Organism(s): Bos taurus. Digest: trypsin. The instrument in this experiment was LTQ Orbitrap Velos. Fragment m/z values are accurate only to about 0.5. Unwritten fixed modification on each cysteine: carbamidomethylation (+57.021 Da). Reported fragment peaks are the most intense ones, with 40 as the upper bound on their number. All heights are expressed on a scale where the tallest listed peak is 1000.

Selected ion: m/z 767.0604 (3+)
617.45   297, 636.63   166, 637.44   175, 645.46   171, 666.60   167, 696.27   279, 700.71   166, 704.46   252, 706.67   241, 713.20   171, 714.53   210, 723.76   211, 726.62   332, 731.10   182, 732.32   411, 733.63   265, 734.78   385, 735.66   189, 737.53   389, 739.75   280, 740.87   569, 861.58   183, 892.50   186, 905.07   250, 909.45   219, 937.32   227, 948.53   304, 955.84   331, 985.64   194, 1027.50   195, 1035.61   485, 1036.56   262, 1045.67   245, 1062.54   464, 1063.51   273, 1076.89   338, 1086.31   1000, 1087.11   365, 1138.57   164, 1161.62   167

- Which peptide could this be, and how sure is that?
  KTCTTVAFTQVNSEDKSALAK [high, 99%]

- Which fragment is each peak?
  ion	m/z
y6	617.45
y12++	645.46
y7	732.32
y8	861.58
y17++	905.07
b8	909.45
y9	948.53
y18++	955.84
y19++	1035.61
y10	1062.54
y10 isotope	1063.51
b20++	1076.89
y20++	1086.31
b10	1138.57
y11	1161.62

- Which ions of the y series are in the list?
  y6, y7, y8, y9, y10, y11, y12, y17, y18, y19 and y20.

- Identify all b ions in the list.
  b8, b10 and b20.

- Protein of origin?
  Large ribosomal subunit protein eL8 (RPL7A, Q2TBQ5), residues 197 to 217 (not unique: other genes encoding it, 1).

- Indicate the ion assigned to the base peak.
  The peak at m/z 1086.31 comes from y20++, that is, the last 20 residues (TCTTVAFTQVNSEDKSALAK), charge 2+.